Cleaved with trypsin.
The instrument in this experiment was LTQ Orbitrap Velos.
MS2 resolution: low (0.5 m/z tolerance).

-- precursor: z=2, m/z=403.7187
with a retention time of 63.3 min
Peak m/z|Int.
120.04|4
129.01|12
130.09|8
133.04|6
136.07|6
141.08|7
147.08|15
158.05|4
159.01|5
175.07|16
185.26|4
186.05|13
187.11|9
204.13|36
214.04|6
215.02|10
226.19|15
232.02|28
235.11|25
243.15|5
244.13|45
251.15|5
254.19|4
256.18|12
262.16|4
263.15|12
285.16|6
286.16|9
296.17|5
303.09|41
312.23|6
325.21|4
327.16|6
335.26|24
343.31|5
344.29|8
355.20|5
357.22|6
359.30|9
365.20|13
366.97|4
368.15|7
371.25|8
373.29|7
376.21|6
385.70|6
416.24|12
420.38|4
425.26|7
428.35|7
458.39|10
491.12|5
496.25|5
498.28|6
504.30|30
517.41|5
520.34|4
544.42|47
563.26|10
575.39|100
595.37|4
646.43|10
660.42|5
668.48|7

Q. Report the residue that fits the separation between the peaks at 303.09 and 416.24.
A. Here the gap is 113.15, a match for leucine or isoleucine (L/I) with its residue mass of 113.08.

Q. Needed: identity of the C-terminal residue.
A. Lysine, K.

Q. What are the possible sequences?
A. C[Carbamidomethyl]AALFPK
Probability: 98%

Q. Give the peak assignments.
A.
147.08 y1
244.13 y2
504.30 y4
575.39 y5
646.43 y6
232.02 b2
303.09 b3
416.24 b4
563.26 b5
660.42 b6
129.01 y1-H2O
226.19 y2-H2O
373.29 y3-H2O
214.04 b2-H2O
285.16 b3-H2O
133.04 a1
204.13 a2
120.04 immonium F

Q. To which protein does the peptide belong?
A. Peptidase M3 family protein (CGC20_5250, A0A504XTU3), residues 16 to 22; it is shared, with other genes numbering 5.

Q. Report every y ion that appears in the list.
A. y1, y2, y4, y5 and y6.

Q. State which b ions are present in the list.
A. b2, b3, b4, b5 and b6.